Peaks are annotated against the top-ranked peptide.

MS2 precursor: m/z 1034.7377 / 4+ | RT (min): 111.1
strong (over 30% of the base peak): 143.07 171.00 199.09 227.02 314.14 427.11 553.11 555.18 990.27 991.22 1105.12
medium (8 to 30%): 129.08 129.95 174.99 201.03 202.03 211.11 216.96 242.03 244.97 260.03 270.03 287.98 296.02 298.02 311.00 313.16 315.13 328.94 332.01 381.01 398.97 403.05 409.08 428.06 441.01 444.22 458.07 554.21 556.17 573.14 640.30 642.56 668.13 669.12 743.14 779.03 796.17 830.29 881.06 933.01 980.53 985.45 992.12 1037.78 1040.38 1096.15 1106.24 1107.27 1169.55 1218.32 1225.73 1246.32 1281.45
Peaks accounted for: 174.99 is y1 | 553.11 is y4 | 668.13 is y5 | 796.17 is y6 | 990.27 is y8 | 1218.32 is y10 | 1169.55 is y20^2+ | 171.00 is b2 | 242.03 is b3 | 328.94 is b4 | 458.07 is b5 | 573.14 is b6 | 311.00 is b4-H2O | 555.18 is b6-H2O | 143.07 is a2 | 554.21 is y4 iso1 | 991.22 is y8 iso1
Candidates, best first:
#1 AVASEDMPESLPEAEQLLQQHAGIKDEIDGHQDSYQR selected as M+1	very likely
Matched intensity: 36% | Protein: Spectrin beta chain, erythrocytic (SPTB, P11277) | Protein's organism: Homo sapiens | Precursor neutral mass: 4134.922 Da (M+1 peak)

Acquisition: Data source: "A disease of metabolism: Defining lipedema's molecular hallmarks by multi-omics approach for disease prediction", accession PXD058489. Organism of origin: Homo sapiens. Experimental condition: run type: fraction series; material: subcutaneous adipose tissue; fraction: gel slice 1. The digesting enzyme was trypsin. The instrument used was Orbitrap Fusion Lumos. Fragments were measured at unit resolution, so match them within 0.5 m/z.